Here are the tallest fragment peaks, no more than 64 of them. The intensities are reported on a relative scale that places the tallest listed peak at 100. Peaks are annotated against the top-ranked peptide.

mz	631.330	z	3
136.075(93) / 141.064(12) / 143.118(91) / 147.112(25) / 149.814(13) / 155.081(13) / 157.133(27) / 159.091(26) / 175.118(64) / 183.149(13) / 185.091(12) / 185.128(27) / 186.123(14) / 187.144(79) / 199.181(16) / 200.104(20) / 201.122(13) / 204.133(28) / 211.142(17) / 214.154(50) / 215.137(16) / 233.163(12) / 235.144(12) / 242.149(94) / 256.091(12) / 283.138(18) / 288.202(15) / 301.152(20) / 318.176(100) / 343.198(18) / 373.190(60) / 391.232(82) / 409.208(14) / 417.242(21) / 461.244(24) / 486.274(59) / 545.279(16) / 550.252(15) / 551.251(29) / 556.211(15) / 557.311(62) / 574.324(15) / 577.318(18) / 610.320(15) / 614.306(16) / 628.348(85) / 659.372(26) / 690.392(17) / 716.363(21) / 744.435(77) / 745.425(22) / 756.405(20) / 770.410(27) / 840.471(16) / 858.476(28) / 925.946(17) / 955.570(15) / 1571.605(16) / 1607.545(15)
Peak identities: 147.112 = y1; 204.133 = y2; 318.176 = y3; 417.242 = y4; 659.372 = y6; 858.476 = y8; 242.149 = b2; 373.190 = b3; 486.274 = b4; 557.311 = b5; 628.348 = b6; 756.405 = b8; 186.123 = y2-H2O; 301.152 = y3-NH3; 770.410 = y7-NH3; 143.118 = a1; 214.154 = a2; 157.133 = int LA-CO; 185.128 = int LA; 200.104 = int AQ
Proposed peptide: [Carbamidomethyl]-LAMLAAAGFMAQELVNGK (confidence 0.75)

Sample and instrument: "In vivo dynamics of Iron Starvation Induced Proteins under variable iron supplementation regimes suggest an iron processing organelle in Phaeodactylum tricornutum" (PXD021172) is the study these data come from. Taxon: Phaeodactylum tricornutum. The sample: material: cells. Proteolysis was carried out with trypsin. Acquired on Q Exactive Plus.